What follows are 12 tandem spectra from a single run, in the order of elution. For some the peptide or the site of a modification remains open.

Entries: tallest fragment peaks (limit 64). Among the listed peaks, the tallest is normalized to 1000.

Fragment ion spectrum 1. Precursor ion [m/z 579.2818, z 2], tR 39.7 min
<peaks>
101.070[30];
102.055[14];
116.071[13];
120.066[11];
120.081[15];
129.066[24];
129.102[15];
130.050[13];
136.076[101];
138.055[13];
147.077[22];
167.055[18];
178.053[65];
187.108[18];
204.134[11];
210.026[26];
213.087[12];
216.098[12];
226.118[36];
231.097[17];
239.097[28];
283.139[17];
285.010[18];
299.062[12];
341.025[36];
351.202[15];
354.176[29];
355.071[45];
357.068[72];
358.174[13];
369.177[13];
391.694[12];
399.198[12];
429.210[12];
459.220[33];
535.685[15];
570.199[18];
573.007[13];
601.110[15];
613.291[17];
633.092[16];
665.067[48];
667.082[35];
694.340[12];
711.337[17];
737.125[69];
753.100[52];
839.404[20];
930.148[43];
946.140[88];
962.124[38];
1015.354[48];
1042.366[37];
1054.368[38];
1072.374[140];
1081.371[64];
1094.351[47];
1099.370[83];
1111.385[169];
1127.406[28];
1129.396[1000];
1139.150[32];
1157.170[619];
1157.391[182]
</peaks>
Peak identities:
mz,ion
101.070,immonium Q
102.055,y1-H2O
120.066,y1
136.076,immonium Y
226.118,b2
231.097,y2-NH3
354.176,b3
358.174,y4-H2O
429.210,y5-H2O
839.404,b8
Peptide: PQQPPYAGAQT
Confidence: 80%

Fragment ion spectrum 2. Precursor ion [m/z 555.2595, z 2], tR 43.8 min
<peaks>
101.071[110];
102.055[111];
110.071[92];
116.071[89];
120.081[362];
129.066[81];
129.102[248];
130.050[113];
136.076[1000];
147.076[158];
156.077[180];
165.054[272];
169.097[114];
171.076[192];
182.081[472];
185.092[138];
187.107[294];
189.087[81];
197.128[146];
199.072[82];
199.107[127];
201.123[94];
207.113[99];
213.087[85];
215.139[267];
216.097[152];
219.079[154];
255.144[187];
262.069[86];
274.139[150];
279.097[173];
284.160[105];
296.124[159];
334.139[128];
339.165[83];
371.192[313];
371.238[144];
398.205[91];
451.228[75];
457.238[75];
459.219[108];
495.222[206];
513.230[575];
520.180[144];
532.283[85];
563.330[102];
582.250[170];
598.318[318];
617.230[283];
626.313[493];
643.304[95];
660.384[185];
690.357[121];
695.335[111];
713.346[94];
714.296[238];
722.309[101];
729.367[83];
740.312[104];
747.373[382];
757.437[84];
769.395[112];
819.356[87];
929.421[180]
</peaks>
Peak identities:
mz,ion
101.071,immonium Q
136.076,immonium Y
182.081,y1
185.092,a2
213.087,b2
279.097,y2-NH3
296.124,y2
398.205,b4
495.222,b5-H2O
513.230,b5
598.318,a6
626.313,b6
695.335,b7-H2O
713.346,b7
Peptide: [-17.0265]-QTGKDISTNY
Confidence: 99%
Calculated mass: 1108.5037 Da | From protein: Endoplasmin (Hsp90b1, P08113) | Taxon: Mus musculus

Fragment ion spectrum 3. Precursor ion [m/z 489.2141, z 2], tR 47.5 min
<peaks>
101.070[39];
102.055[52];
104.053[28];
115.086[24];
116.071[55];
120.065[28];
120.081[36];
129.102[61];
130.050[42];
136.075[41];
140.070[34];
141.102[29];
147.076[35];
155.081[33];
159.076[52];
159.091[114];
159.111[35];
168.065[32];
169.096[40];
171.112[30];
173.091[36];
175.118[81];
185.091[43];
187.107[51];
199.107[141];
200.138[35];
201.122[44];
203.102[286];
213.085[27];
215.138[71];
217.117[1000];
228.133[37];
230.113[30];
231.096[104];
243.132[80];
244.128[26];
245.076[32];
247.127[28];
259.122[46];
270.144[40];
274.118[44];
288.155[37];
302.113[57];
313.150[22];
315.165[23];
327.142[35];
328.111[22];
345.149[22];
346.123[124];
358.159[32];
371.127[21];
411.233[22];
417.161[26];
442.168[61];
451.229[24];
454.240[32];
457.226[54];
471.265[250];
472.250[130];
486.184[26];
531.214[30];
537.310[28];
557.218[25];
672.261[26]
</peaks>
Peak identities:
mz,ion
102.055,y1-H2O
120.065,y1
141.102,int(AP-CO)
159.076,int(SA)
159.091,immonium W
169.096,int(AP)
199.107,y2-H2O
203.102,a2
213.085,b2-H2O
217.117,y2
230.113,int(SAA)
231.096,b2
245.076,int(ED)
270.144,y3-H2O
274.118,int(WS)
288.155,y3
302.113,int(DW)
328.111,b3-H2O
346.123,b3
672.261,b6-H2O
Peptide: TEDWSAAPT
Confidence: 80%

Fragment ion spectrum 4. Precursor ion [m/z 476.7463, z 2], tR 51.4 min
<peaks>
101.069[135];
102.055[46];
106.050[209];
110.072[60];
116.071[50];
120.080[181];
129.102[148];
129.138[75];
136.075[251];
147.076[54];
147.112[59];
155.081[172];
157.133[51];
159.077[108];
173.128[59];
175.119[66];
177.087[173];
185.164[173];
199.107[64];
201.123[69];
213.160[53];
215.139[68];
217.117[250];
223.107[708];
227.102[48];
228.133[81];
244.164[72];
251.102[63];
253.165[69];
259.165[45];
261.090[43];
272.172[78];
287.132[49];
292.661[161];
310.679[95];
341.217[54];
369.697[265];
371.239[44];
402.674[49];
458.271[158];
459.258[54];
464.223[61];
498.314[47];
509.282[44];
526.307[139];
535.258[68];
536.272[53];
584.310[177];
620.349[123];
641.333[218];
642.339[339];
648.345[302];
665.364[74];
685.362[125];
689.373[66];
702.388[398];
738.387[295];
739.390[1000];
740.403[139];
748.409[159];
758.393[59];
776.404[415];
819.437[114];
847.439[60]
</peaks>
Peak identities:
mz,ion
101.069,immonium Q
106.050,y1
136.075,immonium Y
159.077,y2-H2O
177.087,y2
223.107,a2
251.102,b2
287.132,y3-H2O
464.223,b4
535.258,b5
620.349,a6
648.345,b6
685.362,y7-NH3
702.388,y7
748.409,a7
758.393,b7-H2O
776.404,b7
847.439,b8
Peptide: SYGRALQAS
Confidence: 95%
Calculated mass: 951.4774 Da

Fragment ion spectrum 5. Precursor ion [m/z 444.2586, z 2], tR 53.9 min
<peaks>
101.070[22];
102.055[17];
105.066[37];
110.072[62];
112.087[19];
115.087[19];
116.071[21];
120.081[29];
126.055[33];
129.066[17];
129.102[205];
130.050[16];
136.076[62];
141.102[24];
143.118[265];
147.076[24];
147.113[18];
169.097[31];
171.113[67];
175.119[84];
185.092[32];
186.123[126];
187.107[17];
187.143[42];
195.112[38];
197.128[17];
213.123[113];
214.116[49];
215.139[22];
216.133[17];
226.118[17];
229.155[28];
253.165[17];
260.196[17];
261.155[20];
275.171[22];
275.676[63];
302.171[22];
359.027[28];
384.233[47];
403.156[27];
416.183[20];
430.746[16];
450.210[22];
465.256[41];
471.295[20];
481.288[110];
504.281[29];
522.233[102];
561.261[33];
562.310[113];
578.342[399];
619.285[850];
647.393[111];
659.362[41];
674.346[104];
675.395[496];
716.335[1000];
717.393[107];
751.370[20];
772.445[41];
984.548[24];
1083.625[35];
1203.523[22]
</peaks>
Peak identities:
mz,ion
112.087,immonium R-NH3
116.071,y1
143.118,a2
171.113,b2
195.112,y2-H2O
213.123,y2
384.233,b4
481.288,b5
504.281,y5
578.342,b6
647.393,a7
675.395,b7
717.393,y7
772.445,b8
Peptide: GIGRPPPPP
Confidence: 90%
Calculated mass: 886.5025 Da | From protein: Submaxillary gland androgen-regulated protein 3A (Smr3a, Q61900) | Taxon: Mus musculus

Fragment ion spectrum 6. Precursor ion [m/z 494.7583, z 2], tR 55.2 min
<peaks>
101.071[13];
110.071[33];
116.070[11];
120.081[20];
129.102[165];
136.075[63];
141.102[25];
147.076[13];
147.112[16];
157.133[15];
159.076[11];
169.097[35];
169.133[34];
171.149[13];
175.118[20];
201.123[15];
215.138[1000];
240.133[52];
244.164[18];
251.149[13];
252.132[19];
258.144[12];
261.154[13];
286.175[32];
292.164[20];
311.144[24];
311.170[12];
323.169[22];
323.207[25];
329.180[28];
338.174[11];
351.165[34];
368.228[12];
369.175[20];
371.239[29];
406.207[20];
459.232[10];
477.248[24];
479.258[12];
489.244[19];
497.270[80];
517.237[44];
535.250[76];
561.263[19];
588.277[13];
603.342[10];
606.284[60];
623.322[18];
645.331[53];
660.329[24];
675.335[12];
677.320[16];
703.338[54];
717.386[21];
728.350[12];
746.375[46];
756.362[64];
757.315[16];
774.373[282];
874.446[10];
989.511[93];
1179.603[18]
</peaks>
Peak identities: nothing assigned
Peptide: unidentified

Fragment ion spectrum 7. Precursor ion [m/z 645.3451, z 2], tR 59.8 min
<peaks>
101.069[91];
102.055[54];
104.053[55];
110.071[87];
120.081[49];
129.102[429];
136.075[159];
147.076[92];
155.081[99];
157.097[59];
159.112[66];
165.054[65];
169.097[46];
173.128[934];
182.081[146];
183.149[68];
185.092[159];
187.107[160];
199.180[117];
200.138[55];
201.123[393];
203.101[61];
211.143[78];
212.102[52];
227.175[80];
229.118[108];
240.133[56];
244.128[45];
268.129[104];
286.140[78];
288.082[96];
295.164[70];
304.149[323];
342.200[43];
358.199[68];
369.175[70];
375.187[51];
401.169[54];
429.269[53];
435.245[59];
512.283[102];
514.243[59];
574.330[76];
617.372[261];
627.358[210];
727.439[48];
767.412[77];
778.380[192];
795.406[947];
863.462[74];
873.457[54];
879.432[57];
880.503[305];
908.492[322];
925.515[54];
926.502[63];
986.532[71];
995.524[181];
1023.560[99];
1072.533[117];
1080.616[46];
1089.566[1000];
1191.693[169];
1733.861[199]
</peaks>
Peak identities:
mz,ion
102.055,immonium E
136.075,immonium Y
173.128,a2
182.081,y1
201.123,b2
295.164,y2
863.462,b8-H2O
879.432,y7
995.524,b9
1072.533,y9-NH3
1089.566,y9
Peptide: TVPIREQGNIY
Confidence: 80%

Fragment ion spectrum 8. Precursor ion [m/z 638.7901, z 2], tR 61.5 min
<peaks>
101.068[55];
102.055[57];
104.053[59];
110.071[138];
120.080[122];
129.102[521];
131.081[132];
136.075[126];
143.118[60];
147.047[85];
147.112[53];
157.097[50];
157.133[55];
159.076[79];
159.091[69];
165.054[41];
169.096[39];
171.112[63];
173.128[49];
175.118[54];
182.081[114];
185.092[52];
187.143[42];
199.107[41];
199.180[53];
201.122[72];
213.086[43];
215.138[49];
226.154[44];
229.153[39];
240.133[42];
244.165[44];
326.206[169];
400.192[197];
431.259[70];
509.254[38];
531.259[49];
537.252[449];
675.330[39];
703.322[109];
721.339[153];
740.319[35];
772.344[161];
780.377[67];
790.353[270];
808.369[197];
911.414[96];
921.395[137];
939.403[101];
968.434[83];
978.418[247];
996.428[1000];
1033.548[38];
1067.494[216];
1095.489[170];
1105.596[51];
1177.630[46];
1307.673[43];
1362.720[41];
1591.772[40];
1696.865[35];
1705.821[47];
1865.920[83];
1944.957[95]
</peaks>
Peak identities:
mz,ion
104.053,immonium M
110.071,immonium H
129.102,int(GV-CO)
136.075,immonium Y
157.097,int(GV)
182.081,y1
185.092,int(PS)
400.192,b3
509.254,a4
537.252,b4
703.322,b6-H2O
721.339,b6
740.319,y7
780.377,a7
790.353,b7-H2O
808.369,b7
911.414,a8
921.395,b8-H2O
939.403,b8
968.434,a9
978.418,b9-H2O
996.428,b9
1067.494,a10
1095.489,b10
Peptide: RQDHPSSMGVY
Confidence: 98%
Calculated mass: 1275.5666 Da | From protein: RNA-binding protein EWS (Ewsr1, Q61545) | Taxon: Mus musculus

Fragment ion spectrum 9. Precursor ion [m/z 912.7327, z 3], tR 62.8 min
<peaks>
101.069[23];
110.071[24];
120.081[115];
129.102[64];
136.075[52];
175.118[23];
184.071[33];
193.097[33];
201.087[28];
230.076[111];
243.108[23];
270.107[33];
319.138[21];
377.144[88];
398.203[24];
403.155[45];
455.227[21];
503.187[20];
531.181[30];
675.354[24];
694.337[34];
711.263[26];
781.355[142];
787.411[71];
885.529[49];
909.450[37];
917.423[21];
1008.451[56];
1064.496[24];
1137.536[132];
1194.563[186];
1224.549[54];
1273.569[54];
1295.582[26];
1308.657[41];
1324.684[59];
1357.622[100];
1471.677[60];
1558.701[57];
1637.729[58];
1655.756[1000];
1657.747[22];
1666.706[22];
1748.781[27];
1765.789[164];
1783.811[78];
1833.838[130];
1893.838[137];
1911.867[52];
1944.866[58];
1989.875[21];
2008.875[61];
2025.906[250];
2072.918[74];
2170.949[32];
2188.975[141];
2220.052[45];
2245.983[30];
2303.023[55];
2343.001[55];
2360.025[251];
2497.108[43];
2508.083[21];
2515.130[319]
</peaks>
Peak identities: nothing assigned
Peptide: no peptide assigned

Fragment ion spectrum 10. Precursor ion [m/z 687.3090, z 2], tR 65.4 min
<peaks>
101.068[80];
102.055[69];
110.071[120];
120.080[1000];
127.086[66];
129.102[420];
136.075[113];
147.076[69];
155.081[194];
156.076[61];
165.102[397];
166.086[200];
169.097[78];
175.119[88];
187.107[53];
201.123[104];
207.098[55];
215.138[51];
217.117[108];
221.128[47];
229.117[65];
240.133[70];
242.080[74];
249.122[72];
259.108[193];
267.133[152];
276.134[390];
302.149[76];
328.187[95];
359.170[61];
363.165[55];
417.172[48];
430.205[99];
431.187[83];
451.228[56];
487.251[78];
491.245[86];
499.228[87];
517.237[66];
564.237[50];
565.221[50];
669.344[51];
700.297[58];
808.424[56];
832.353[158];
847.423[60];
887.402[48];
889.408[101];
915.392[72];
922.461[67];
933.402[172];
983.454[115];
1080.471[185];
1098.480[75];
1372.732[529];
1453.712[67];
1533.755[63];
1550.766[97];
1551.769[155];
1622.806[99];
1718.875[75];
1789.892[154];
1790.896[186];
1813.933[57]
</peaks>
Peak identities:
mz,ion
120.080,immonium F
166.086,y1
249.122,y2-H2O
259.108,b2-NH3
267.133,y2
276.134,b2
302.149,int(PGF)
359.170,int(PGFG)
363.165,y3-H2O
430.205,b4
517.237,int(PGFGSA)
564.237,y6-H2O
565.221,y6-NH3
832.353,b9-NH3
1080.471,y12-H2O
1098.480,y12
Peptide: FQPGFGSAGGSNTF
Confidence: 90%
Calculated mass: 1372.6048 Da | From protein: Keratin, type II cytoskeletal 8 (Krt8, P11679) | Taxon: Mus musculus

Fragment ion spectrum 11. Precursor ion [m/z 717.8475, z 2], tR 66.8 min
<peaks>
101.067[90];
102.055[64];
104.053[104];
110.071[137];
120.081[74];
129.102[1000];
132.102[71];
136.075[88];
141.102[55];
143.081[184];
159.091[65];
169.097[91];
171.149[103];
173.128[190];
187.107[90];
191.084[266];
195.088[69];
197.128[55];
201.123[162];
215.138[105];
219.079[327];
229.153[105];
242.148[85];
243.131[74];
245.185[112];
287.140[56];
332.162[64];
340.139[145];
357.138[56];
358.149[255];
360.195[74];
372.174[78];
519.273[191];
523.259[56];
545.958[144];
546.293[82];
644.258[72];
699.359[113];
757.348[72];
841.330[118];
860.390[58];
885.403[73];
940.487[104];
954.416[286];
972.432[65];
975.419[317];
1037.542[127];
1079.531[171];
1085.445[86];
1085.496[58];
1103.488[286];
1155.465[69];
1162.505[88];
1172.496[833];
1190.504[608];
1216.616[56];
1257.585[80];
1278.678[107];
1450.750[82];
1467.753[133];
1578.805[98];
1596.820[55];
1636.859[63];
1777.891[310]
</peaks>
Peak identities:
mz,ion
102.055,immonium E
104.053,immonium M
132.102,y1
191.084,a2
219.079,b2
245.185,y2
332.162,b3
860.390,b7
975.419,b8
1172.496,b10-H2O
1190.504,b10
1216.616,y10
Peptide: SMLQDREDQSIL
Confidence: 98%
Calculated mass: 1433.6820 Da

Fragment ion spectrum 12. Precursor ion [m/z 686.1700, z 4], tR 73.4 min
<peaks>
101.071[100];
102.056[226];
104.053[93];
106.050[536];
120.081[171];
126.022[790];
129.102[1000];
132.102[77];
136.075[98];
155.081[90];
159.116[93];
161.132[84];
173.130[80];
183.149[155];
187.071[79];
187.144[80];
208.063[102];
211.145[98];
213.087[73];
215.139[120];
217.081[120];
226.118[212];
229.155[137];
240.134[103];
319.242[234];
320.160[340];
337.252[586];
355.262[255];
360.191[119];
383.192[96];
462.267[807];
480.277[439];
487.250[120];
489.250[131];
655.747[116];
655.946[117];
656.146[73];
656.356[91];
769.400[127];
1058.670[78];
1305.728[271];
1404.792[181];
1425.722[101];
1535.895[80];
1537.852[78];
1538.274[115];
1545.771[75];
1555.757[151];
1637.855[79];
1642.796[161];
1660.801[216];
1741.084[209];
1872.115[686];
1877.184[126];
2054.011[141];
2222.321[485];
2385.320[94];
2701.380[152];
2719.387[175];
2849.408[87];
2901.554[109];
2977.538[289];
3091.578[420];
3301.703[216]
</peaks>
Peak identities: nothing assigned
Peptide: unidentified

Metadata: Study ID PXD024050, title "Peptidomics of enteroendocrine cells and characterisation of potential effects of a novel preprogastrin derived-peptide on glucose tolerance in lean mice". Organism of origin: Mus musculus. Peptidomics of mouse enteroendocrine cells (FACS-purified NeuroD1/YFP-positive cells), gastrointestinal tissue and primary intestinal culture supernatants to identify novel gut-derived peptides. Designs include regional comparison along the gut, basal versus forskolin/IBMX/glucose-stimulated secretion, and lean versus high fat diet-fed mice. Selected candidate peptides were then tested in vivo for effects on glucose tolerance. Was there a digestion step? No, the peptides were measured without protease treatment. Measurements were performed with Q Exactive as the instrument.